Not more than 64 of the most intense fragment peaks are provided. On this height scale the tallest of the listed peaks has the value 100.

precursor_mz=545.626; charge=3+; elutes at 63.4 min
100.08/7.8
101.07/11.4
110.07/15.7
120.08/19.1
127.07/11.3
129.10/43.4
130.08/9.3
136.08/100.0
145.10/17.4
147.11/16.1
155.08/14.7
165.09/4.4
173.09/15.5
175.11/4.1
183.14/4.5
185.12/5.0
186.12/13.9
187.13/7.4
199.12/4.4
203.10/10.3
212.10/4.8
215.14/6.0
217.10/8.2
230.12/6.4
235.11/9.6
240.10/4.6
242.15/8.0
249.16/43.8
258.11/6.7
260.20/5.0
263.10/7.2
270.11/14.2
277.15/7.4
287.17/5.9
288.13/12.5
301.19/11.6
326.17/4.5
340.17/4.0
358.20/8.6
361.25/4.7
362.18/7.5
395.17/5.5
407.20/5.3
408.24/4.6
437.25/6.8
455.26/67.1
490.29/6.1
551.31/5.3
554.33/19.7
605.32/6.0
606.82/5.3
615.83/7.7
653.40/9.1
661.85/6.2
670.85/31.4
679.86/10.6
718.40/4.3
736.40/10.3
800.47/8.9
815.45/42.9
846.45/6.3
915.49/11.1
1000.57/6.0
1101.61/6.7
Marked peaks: y2 +LK = 260.20, y3 +T = 361.25, y4 +E = 490.29, y5 +D = 605.32, y6 +L = 718.40, y7 +P = 815.45, y9 +GK = 1000.57, y10 +T = 1101.61, y10++ = 551.31, y11++ +E = 615.83, y12++ +Q = 679.86, y13++ +L = 736.40, b2 +YL = 277.15, y1-H2O = 129.10, y11-H2O++ = 606.82, y12-H2O++ = 670.85, a2 = 249.16, internal PLD = 326.17, Y immonium = 136.08
Ranking: {"YLQETGKPLDETLK": "confident"}
Molecular formula: C73H119N17O25
Calculated monoisotopic mass: 1633.8563 Da
Intensity explained: 43%
Cleavages seen: 11 of 13
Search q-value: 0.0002
Protein: Annexin A1 (ANXA1, P04083)
Protein positions: 84-97
Residues the ladder does not order: G6-K7, L13-K14

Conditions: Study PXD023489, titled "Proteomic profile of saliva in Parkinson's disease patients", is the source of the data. Taxonomy: Homo sapiens. Experimental condition: material: saliva. Proteins were cut into peptides with trypsin. Acquisition was done on Q Exactive.